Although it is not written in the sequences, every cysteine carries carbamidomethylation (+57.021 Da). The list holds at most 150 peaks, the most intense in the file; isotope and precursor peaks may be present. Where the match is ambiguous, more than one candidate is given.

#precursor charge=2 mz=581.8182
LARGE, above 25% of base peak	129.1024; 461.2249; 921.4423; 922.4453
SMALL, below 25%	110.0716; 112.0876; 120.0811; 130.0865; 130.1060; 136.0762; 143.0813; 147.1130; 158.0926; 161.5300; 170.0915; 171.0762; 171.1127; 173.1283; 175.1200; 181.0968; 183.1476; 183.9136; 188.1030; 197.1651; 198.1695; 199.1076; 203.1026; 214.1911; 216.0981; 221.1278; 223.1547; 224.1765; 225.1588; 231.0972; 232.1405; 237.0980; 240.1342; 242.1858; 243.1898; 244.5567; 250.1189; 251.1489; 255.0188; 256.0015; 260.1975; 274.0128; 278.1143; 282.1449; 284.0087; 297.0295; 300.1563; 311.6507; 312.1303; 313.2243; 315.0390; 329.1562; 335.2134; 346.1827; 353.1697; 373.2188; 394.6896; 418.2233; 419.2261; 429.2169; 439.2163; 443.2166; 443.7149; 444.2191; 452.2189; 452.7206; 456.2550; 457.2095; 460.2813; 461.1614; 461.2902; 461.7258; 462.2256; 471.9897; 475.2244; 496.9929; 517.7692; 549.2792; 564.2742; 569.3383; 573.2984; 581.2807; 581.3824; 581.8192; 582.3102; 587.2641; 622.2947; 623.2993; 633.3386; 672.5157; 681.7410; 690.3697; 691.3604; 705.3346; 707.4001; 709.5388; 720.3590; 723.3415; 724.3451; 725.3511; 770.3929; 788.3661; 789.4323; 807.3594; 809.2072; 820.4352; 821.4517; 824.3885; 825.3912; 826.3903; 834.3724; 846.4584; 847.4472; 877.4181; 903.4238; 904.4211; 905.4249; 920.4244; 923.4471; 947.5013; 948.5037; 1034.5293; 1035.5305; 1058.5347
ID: KIPTTFENGR
Confidence: firm
Theoretical neutral mass: 1161.6142 Da
Bond coverage: 9 of 9
From protein: Apolipoprotein D (APOD, P05090)
Protein positions: 51-60
Explained peaks:
mz,ion
175.12,y(1) +R
232.14,y(2) +G
346.18,y(3) +N
475.22,y(4) +E
622.29,y(5) +F
311.65,y(5)^2
723.34,y(6) +T
824.39,y(7) +T
921.44,y(8) +P
461.22,y(8)^2
1034.53,y(9) +I
517.77,y(9)^2
242.19,b(2) +KI
158.09,y(1)-NH3
329.16,y(3)-NH3
457.21,y(4)-H2O
705.33,y(6)-H2O
353.17,y(6)-H2O^2
807.36,y(7)-NH3
903.42,y(8)-H2O
904.42,y(8)-NH3
452.22,y(8)-H2O^2
224.18,b(2)-H2O
225.16,b(2)-NH3
214.19,a(2)
573.30,p-NH3^2
171.11,int(PT-CO)
181.10,int(PT-H2O)
199.11,int(PT)
203.10,int(TT)
282.14,int(PTT-H2O)
300.16,int(PTT)
112.09,imm. R-NH3
120.08,imm. F
243.19,b(2) 13C
461.73,y(8)^2 13C
462.23,y(8)^2 13C2
623.30,y(5) 13C
724.35,y(6) 13C
725.35,y(6) 13C2
825.39,y(7) 13C
826.39,y(7) 13C2
905.42,y(8)-NH3 13C
922.45,y(8) 13C
923.45,y(8) 13C2
1035.53,y(9) 13C

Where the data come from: The sample comes from Homo sapiens. The spectra were recorded with HCD fragmentation.